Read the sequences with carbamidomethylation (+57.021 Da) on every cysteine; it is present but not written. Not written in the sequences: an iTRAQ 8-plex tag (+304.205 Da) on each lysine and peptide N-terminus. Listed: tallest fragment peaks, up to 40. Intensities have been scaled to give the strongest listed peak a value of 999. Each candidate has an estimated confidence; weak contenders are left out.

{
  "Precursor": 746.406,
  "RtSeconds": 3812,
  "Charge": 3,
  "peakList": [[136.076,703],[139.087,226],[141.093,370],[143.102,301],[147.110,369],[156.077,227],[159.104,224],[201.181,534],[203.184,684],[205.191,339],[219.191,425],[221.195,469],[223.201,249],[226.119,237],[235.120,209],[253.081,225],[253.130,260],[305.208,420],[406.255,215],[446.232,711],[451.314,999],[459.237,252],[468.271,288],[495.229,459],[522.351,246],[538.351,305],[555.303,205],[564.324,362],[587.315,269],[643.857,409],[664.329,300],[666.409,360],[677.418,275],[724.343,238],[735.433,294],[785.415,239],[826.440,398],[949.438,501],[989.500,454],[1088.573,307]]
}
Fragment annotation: none
Sequences that fit: no confident match

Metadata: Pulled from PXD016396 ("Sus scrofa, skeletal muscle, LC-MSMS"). Source species: Sus scrofa domesticus. Experimental condition: run type: fraction series; strain: Duroc x Landrace x Large White crossbred; material: longissimus dorsi skeletal muscle; multiplexed diets: control (1.31% lysine), lysine deficiency (0.83% lysine), lysine rescue, pooled reference; fraction: 8. The sample was digested using trypsin. Acquisition: HCD on Orbitrap Fusion.